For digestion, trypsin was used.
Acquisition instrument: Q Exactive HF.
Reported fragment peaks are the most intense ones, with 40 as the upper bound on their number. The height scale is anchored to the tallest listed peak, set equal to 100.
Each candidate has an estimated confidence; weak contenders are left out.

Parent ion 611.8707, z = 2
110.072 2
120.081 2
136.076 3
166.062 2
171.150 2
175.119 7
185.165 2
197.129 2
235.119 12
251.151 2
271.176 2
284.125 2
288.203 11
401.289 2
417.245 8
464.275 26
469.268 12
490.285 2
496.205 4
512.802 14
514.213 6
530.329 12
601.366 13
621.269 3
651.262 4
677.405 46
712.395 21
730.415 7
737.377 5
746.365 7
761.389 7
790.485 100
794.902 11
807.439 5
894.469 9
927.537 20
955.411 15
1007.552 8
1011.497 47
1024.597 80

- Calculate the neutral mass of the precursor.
  First m/z − 1.00728, then × 2: 1221.727 Da.

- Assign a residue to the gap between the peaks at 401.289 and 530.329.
  Peak-to-peak difference 129.040; matches glutamate (E), residue mass 129.043.

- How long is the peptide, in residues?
  A total of 10 residues.

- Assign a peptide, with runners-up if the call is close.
  VVPHLFEILR [near certain, 99%]

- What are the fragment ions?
  790.485 is y6; 1024.597 is y8; 677.405 is y5; 464.275 is y7(2+); 927.537 is y7; 512.802 is y8(2+); 530.329 is y4; 235.119 is int(PH); 288.203 is y2; 175.119 is y1; 251.151 is int(HL); 120.081 is imm F; 401.289 is y3; 271.176 is y2-17; 171.150 is a2; 110.072 is imm H; 197.129 is int(VP)

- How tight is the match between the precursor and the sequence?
  The theoretical m/z is 611.8690, which gives an error of +2.8 ppm.

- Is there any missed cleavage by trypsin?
  No missed sites.